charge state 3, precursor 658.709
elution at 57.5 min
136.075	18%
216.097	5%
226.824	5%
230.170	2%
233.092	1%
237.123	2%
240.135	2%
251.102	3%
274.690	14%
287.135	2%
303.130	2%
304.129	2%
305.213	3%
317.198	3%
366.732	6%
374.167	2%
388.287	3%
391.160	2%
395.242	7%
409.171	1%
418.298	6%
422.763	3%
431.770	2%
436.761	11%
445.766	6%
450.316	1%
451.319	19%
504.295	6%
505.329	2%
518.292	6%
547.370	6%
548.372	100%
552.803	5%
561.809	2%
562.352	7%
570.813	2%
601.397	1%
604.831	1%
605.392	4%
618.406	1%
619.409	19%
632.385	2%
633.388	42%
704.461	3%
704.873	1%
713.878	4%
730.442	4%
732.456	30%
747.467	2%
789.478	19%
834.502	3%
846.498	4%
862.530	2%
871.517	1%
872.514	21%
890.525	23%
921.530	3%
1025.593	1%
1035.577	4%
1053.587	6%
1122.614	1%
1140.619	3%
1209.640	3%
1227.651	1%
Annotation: 548.372 (y2); 633.388 (b4); 732.456 (b5); 890.525 (b7); 872.514 (b7-H2O); 451.319 (y1); 789.478 (b6); 619.409 (y3); 136.075 (imm. Y); 274.690 (y2 2+); 562.352 (b3); 418.298 (b1); 1053.587 (b8); 216.097 (int(SQ)); 1035.577 (b8-H2O); 605.392 (a4); 730.442 (y4-NH3); 305.213 (cleaved tag); 1140.619 (b9); 834.502 (y5); 704.461 (a5); 1209.640 (b10-H2O); 921.530 (y6); 251.102 (int(YS)); 862.530 (a7); 505.329 (b2); 287.135 (int(SQA)); 303.130 (int(SSQ)); 747.467 (y4); 374.167 (int(SSQA)); 409.171 (int(GTYS)); 1122.614 (b9-H2O); 233.092 (int(YS-H2O)); 1227.651 (b10); 1025.593 (a8); 601.397 (y3-H2O)
What it could be:
#1 (+304.21)-LSGAVGTYSSQAPK(+304.21) 99%
Modified residues: a TMTpro tag on the N-terminus and a TMTpro tag on K14
Elemental formula: C75[13C]14H146N18[15N]4O27
Bonds covered: 13 of 13
Protein: Adenylosuccinate lyase (purB, Q6MLQ8)
Species: Bdellovibrio bacteriovorus
Order taken from the database: none

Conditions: Biological source: Bdellovibrio bacteriovorus HD100. Sample details: strain: HD100 and K-12 MG1655; material: cell pellet; genotype: wild type; medium: Ca/HEPES buffer. Proteins were proteolysed with trypsin. The mass spectrometer used for acquisition was Orbitrap Fusion Lumos.